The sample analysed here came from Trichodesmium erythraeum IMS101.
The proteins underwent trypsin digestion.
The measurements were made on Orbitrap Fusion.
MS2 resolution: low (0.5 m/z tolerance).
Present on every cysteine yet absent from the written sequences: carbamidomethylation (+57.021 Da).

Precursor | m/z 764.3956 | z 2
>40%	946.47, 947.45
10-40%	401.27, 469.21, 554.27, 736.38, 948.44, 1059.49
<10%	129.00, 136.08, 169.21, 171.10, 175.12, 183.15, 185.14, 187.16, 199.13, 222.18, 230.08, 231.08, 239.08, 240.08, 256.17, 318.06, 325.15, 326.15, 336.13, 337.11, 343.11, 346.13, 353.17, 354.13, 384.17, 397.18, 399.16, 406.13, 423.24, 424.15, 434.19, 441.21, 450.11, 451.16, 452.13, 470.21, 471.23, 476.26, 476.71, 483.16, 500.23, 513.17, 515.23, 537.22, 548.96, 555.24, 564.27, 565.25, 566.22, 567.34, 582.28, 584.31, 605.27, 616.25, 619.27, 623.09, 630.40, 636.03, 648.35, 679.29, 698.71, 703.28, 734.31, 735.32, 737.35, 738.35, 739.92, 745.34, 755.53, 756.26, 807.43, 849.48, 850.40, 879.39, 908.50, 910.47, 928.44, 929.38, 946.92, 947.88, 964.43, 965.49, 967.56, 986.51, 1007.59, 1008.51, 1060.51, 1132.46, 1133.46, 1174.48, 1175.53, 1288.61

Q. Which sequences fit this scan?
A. (-17.03)-QKNDLPLMELTSR
Probability: 99%

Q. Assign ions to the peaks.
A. {"y1": 175.12, "b2-H2O": 222.18, "b2": 240.08, "a3": 326.15, "b3-H2O": 336.13, "b3-NH3": 337.11, "y3-NH3": 346.13, "a4": 441.21, "b4-H2O": 451.16, "b4-NH3": 452.13, "b4": 469.21, "b4 M+1": 470.21, "y4": 476.26, "a5": 554.27, "b5-H2O": 564.27, "b5": 582.28, "y5": 605.27, "b6": 679.29, "y6": 736.38, "y6 M+1": 737.35, "y7": 849.48, "y7 M+1": 850.40, "y8-H2O": 928.44, "y8": 946.47, "y9": 1059.49, "y9 M+1": 1060.51, "y11": 1288.61}